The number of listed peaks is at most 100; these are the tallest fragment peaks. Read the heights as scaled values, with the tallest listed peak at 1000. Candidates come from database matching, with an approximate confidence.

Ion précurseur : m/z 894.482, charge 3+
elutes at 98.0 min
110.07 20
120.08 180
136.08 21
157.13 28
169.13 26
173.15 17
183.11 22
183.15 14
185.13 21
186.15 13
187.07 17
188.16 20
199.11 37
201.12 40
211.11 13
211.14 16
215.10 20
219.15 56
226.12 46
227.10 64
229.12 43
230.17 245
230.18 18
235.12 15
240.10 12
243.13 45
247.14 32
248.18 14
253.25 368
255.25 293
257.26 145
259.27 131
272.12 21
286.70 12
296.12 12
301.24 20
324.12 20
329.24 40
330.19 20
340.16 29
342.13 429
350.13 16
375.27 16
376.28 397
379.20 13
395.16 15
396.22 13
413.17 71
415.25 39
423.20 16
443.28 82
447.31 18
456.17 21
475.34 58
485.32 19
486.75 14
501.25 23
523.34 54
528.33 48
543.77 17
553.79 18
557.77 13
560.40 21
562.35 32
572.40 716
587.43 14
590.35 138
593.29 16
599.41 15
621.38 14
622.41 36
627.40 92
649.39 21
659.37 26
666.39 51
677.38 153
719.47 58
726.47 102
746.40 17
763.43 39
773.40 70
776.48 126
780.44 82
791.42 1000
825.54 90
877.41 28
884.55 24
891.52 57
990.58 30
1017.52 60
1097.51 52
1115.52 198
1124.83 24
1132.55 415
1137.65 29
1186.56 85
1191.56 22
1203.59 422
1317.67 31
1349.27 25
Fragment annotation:
mz,ion
120.08,immonium F
157.13,int(AI-28)
185.13,int(AI)
187.07,int(DA)
199.11,int(PE-28)
201.12,int(EV-28)
211.11,int(EV-18)
215.10,int(VD)
219.15,int(VF-28)
227.10,int(PE)
229.12,int(EV)
230.17,whole tag
243.13,int(IE)
247.14,int(VF)
272.12,int(VDG)
286.70,y3^2+
301.24,a1
324.12,int(PED-18)
329.24,b1
342.13,int(PED)
376.28,y1
413.17,int(PEDA)
443.28,b2
456.17,int(NPED)
475.34,y2
562.35,a3
572.40,y3
590.35,b3
649.39,a4
659.37,b4-18
677.38,b4
719.47,y4
763.43,a5
776.48,y5
791.42,b5
891.52,y6
990.58,y7
1017.52,b7
1115.52,b8-17
1132.55,b8
1137.65,y8
1186.56,b9-17
1203.59,b9
Call: (+229.16)-VNFSNPEDAIEVFVDGFPVK(+229.16), probability 0.99
PTMs: a TMT 6/10/11-plex tag on the N-terminus and a TMT 6/10/11-plex tag on K20
Calculated mass: 2680.4154 Da
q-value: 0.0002
Precursor neutral mass: 2680.424 Da

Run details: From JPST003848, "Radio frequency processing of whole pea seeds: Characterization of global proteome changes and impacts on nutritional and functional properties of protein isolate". Species of origin: Lathyrus oleraceus subsp. oleraceus. Recorded for this sample: material: seed protein isolate. The proteins were cleaved with trypsin. The experiment used Q Exactive as its mass spectrometer.